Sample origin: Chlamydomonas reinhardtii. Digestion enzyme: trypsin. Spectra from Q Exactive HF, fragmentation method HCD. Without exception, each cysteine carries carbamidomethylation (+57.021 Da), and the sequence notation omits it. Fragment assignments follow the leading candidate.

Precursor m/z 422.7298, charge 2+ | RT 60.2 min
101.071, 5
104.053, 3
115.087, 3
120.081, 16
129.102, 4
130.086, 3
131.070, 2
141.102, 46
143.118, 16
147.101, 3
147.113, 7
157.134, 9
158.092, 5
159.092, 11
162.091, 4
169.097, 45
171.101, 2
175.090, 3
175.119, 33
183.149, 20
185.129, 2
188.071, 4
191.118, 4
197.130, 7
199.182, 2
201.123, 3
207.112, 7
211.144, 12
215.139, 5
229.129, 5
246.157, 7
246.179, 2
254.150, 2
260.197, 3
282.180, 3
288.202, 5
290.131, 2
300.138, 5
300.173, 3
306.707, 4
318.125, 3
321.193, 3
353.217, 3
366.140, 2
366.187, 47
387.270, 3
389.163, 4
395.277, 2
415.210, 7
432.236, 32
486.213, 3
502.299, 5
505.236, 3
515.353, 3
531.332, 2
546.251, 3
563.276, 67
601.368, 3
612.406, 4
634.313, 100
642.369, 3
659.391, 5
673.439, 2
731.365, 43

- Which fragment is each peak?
  immonium M (104.053), PA-28 internal (141.102), y1-17 (158.092), immonium W (159.092), PA internal (169.097), y1 (175.119), a2 (183.149), b2 (211.144), y2-17 (229.129), y2 (246.157), b3 (282.180), MW-28 internal (290.131), PAM internal (300.138), MW internal (318.125), y6^2 (366.187), AMW internal (389.163), y3-17 (415.210), y3 (432.236), y4-17 (546.251), y4 (563.276), y5 (634.313), y6 (731.365)

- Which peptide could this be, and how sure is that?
  LPAMWAR
Certainty: firm

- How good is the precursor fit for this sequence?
  We calculate m/z 422.7285, so the error is +3.0 ppm.

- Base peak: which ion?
  m/z 634.313 is y5: the last 5 residues (AMWAR), charge 1+.

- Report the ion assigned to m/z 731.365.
  m/z 731.365 represents y6, namely the last 6 residues (PAMWAR), charge 1+.